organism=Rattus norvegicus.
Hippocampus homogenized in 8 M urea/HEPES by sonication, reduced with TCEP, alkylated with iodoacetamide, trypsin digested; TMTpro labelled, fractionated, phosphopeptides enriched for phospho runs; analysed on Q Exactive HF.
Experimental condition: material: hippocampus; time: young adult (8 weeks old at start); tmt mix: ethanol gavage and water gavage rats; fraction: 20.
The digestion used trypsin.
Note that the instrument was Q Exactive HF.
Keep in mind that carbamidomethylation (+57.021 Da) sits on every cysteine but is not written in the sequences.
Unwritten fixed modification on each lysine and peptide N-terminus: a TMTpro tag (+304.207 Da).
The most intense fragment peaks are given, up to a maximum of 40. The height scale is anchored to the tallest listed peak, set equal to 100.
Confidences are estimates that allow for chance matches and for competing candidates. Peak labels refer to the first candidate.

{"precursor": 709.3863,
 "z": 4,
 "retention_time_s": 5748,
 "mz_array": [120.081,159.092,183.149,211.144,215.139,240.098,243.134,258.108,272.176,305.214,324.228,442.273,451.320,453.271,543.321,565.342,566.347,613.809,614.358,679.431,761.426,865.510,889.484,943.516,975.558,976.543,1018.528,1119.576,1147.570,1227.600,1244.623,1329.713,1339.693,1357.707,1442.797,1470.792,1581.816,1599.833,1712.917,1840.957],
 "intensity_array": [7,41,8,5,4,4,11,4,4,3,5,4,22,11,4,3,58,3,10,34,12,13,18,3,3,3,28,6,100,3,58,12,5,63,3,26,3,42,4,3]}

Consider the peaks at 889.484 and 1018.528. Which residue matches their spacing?
Delta = 129.044; match: glutamate (E) (residue mass 129.043).

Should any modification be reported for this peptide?
Negative.

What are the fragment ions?
451.320 is y1 +K, 566.347 is y2 +D, 679.431 is y3 +I, 865.510 is y4 +W, 442.273 is b1 +H, 543.321 is b2 +T, 614.358 is b3 +A, 761.426 is b4 +F, 889.484 is b5 +Q, 1018.528 is b6 +E, 1147.570 is b7 +E, 1244.623 is b8 +P, 1357.707 is b9 +I, 1470.792 is b10 +L, 1599.833 is b11 +E, 1712.917 is b12 +L, 975.558 is y5-H2O, 976.543 is y5-NH3, 1227.600 is b8-NH3, 613.809 is b8-H2O(2+), 1339.693 is b9-H2O, 1581.816 is b11-H2O, 1119.576 is a7, 1329.713 is a9, 1442.797 is a10, 183.149 is internal-PI-CO, 211.144 is internal-PI, 215.139 is internal-LE-CO, 240.098 is internal-QE-H2O, 243.134 is internal-LE, 258.108 is internal-QE, 324.228 is internal-PIL, 453.271 is internal-EPIL, 120.081 is immonium F, 159.092 is immonium W, 305.214 is intact tag

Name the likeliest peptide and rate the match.
HTAFQEEPILELEQWIDK, probability 0.99

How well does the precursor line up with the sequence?
The m/z calculates to 709.3860, so the error is +0.5 ppm.

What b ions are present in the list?
b1, b2, b3, b4, b5, b6, b7, b8, b9, b10, b11 and b12.